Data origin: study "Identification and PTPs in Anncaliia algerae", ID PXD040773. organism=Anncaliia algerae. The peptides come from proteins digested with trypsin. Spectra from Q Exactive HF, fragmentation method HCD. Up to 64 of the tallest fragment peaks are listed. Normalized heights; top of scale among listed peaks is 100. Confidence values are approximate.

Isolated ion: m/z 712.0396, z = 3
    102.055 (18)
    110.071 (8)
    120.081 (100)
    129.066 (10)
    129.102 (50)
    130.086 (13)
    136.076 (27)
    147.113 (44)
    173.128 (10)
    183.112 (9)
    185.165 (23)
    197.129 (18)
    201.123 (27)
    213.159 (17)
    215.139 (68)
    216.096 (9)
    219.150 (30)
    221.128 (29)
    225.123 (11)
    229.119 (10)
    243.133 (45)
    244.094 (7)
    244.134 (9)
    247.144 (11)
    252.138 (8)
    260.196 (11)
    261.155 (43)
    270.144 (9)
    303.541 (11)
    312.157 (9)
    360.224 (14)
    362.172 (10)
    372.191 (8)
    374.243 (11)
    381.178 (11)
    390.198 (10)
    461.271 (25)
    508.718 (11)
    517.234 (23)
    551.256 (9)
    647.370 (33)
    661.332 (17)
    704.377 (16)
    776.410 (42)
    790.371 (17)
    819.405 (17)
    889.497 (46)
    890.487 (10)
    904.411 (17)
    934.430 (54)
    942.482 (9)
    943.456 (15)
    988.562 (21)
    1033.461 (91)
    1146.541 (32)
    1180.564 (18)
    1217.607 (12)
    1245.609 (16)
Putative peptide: FREIDENELVLESVTVNK
Confidence: very strong
Chemical formula: C93H152N24O33
Theoretical neutral mass: 2133.0954 Da
Share of listed intensity explained: 71%
Bond coverage: 12 of 17
From protein: Ribosomal protein L22 (H312_00889, A0A059F431)
Protein positions: 104-121
Organism: Anncaliia algerae
Observed mass: 2133.097 Da
Ions assigned: imm E at 102.055; imm F at 120.081; y1-H2O at 129.102; y1-NH3 at 130.086; y1 at 147.113; VT-CO internal at 173.128; VT-H2O internal at 183.112; LV-CO internal at 185.165; VT internal at 201.123; LV internal at 213.159; EI-CO internal at 215.139; EN-CO internal at 216.096; EI-H2O internal at 225.123; ID internal at 229.119; EI internal at 243.133; EN internal at 244.094; y2-NH3 at 244.134; y2 at 261.155; y3 at 360.224; y4 at 461.271; b8-NH3++ at 508.718; b8++ at 517.234; y6 at 647.370; b5 at 661.332; y7 at 776.410; b6 at 790.371; y8 at 889.497; b7 at 904.411; y9 at 988.562; b8 at 1033.461; b9 at 1146.541; a10 at 1217.607; b10 at 1245.609